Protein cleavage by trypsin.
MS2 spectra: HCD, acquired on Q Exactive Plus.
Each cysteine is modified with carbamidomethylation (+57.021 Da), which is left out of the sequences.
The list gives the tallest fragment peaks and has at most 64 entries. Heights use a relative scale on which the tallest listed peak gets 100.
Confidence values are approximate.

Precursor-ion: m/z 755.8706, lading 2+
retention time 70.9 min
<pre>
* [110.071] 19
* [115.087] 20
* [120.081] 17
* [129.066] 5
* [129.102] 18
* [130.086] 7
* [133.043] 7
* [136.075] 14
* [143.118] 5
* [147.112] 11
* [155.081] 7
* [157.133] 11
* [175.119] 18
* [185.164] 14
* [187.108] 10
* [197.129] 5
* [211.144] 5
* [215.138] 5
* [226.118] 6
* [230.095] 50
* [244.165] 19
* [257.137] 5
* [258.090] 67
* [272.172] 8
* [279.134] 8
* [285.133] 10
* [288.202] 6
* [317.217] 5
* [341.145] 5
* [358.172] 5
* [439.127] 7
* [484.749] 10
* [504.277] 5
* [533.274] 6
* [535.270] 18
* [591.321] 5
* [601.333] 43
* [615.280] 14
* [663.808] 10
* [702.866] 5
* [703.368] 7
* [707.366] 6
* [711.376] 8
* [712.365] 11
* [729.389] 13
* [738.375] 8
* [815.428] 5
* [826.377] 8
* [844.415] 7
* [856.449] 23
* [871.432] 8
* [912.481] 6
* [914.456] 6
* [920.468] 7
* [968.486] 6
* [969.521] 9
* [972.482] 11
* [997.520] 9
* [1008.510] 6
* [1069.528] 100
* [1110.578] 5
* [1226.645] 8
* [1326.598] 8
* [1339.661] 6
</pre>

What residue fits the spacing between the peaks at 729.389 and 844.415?
The peaks are 115.026 apart, matching aspartate (D) with residue mass 115.027.

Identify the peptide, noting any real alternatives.
ALPCPGADQPPYPK - confident

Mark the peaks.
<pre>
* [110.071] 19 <?>
* [115.087] 20 <?>
* [120.081] 17 <?>
* [129.066] 5 <?>
* [129.102] 18 <y1-H2O+>
* [130.086] 7 <y1-NH3+>
* [133.043] 7 <C(cam) immonium>
* [136.075] 14 <Y immonium>
* [143.118] 5 <?>
* [147.112] 11 <y1+>
* [155.081] 7 <?>
* [157.133] 11 <a2+>
* [175.119] 18 <?>
* [185.164] 14 <?>
* [187.108] 10 <?>
* [197.129] 5 <?>
* [211.144] 5 <?>
* [215.138] 5 <?>
* [226.118] 6 <internal-PGA>
* [230.095] 50 <?>
* [244.165] 19 <y2+>
* [257.137] 5 <?>
* [258.090] 67 <?>
* [272.172] 8 <?>
* [279.134] 8 <?>
* [285.133] 10 <?>
* [288.202] 6 <?>
* [317.217] 5 <?>
* [341.145] 5 <internal-DQP>
* [358.172] 5 <internal-PPY>
* [439.127] 7 <?>
* [484.749] 10 <?>
* [504.277] 5 <y4+>
* [533.274] 6 <?>
* [535.270] 18 <y10++>
* [591.321] 5 <?>
* [601.333] 43 <y5+>
* [615.280] 14 <y11++>
* [663.808] 10 <y12++>
* [702.866] 5 <?>
* [703.368] 7 <?>
* [707.366] 6 <?>
* [711.376] 8 <?>
* [712.365] 11 <y6-NH3+>
* [729.389] 13 <y6+>
* [738.375] 8 <?>
* [815.428] 5 <?>
* [826.377] 8 <?>
* [844.415] 7 <y7+>
* [856.449] 23 <?>
* [871.432] 8 <?>
* [912.481] 6 <?>
* [914.456] 6 <?>
* [920.468] 7 <?>
* [968.486] 6 <?>
* [969.521] 9 <?>
* [972.482] 11 <y9+>
* [997.520] 9 <?>
* [1008.510] 6 <?>
* [1069.528] 100 <y10+>
* [1110.578] 5 <?>
* [1226.645] 8 <?>
* [1326.598] 8 <y12+>
* [1339.661] 6 <?>
</pre>

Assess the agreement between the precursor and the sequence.
Computed m/z 755.8716, giving -1.3 ppm error.

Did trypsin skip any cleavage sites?
Zero.

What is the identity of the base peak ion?
The signal at m/z 1069.528 is annotated y10+: the last 10 residues (PGADQPPYPK), charge 1+.